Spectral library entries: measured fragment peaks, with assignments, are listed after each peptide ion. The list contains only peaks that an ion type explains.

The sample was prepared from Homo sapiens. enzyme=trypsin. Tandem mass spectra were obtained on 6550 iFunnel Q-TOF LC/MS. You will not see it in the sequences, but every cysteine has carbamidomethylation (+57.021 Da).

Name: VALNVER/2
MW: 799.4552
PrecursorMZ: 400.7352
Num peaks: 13
143.117 55 a2
158.092 8 y1-NH3
171.111 88 b2
185.127 11 internal AL
304.156 12 y2
307.169 16 y5-NH3 2+
381.212 10 b4-NH3
392.217 11 p-NH3 2+
403.230 13 y3
517.273 57 y4
613.332 7 y5-NH3
630.356 100 y5
701.392 44 y6
Match probability: 99%

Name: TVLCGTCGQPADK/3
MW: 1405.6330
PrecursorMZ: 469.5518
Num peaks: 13
129.100 27 y1-H2O
133.042 39 C(cam) immonium
147.111 29 y1
173.127 83 a2
201.121 100 b2
284.123 28 internal PAD
314.209 24 b3
346.115 36 internal CGQ
430.227 78 y4
614.296 37 b6-H2O
615.309 42 y6
775.326 23 y7
792.336 28 b7
Match probability: 99%

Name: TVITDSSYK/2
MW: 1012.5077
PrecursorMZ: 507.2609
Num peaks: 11
136.075 4 Y immonium
173.128 100 a2
201.122 83 b2
215.139 7 internal IT
217.079 4 internal TD
314.210 5 b3
407.197 6 y7 2+
599.266 14 y5
700.308 14 y6
813.396 58 y7
912.475 3 y8
Match probability: 99%

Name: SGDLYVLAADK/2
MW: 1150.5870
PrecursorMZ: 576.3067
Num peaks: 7
145.061 52 b2
260.088 75 b3
333.176 41 y3
517.297 100 y5
616.363 84 y6
779.419 49 y7
892.510 34 y8
Match probability: 90%